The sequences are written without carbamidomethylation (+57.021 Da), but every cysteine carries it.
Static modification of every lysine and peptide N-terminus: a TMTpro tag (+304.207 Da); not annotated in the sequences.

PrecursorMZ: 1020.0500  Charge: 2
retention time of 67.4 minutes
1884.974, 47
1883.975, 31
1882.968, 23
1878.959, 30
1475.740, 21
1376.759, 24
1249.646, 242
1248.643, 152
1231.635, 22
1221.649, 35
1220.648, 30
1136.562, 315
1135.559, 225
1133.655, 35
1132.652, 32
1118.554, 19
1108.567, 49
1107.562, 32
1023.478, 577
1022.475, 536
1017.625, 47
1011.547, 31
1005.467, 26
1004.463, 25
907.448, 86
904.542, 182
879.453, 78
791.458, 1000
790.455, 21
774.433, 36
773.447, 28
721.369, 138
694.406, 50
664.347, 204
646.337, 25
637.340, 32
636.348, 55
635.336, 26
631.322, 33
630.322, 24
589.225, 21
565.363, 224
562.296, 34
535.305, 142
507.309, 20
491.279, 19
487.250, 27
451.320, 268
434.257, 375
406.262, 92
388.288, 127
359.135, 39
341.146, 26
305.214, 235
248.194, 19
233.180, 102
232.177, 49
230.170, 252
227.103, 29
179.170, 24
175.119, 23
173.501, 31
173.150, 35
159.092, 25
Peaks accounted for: 159.092 = imm(W) | 227.103 = internal-PE | 305.214 = whole tag | 341.146 = internal-PEN | 359.135 = internal-GWD | 406.262 = a1 | 434.257 = b1 | 451.320 = y1 | 507.309 = a2 | 535.305 = b2 | 565.363 = y2 | 636.348 = a3 | 646.337 = b3-H2O | 664.347 = b3 | 694.406 = y3 | 721.369 = b4 | 773.447 = y4-H2O | 774.433 = y4-NH3 | 791.458 = y4 | 879.453 = a5 | 904.542 = y5 | 907.448 = b5 | 1004.463 = b6-H2O | 1005.467 = b6-H2O M+1 | 1011.547 = p-NH3^2+ | 1017.625 = y6 | 1022.475 = b6 | 1023.478 = b6 M+1 | 1107.562 = a7 | 1132.652 = y7 | 1133.655 = y7 M+1 | 1135.559 = b7 | 1136.562 = b7 M+1 | 1220.648 = a8 | 1221.649 = a8 M+1 | 1248.643 = b8
Leading candidate: ETEGWDILPENK, firm, 99%
Mass error: -0.7 ppm; Matched intensity: 79%; Cleavages seen: 11 of 11; Protein: Aspartyl aminopeptidase (Dnpep, A6JW17); Species: Rattus norvegicus; Neutral mass: 2038.085 Da

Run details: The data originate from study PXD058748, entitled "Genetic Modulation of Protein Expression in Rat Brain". Species: Rattus norvegicus. Experimental condition: material: whole brain. For digestion, trypsin was used. Fragmentation by HCD; spectra measured on Orbitrap Fusion.